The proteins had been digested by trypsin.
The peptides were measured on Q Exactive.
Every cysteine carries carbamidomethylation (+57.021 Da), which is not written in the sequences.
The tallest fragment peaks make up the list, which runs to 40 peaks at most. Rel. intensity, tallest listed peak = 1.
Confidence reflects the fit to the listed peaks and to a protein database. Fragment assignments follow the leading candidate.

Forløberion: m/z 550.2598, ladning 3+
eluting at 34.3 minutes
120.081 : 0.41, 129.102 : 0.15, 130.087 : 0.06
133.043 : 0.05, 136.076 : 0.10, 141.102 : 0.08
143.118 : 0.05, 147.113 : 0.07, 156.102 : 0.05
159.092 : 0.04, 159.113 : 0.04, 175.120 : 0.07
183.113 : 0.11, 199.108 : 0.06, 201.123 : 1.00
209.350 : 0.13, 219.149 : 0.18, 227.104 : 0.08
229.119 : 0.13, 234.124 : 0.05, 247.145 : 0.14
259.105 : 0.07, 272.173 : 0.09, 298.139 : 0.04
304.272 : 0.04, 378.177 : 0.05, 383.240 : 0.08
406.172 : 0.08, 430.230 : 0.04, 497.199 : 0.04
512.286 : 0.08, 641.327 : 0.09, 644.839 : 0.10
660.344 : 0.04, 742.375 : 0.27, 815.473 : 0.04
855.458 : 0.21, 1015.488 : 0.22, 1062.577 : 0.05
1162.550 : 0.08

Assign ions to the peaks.
147.113: y1 +K; 383.240: y3 +HV; 512.286: y4 +E; 641.327: y5 +E; 742.375: y6 +T; 855.458: y7 +L; 1015.488: y8 +C; 1162.550: y9 +F; 229.119: b2 +DL; 129.102: y1-H2O; 130.087: y1-NH3; 201.123: a2; 259.105: internal GSN; 406.172: internal GSNF; 497.199: internal TEEH; 120.081: immonium F; 133.043: immonium C(cam)

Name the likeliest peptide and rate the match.
#1 DLGSNFCLTEEHVK (99%)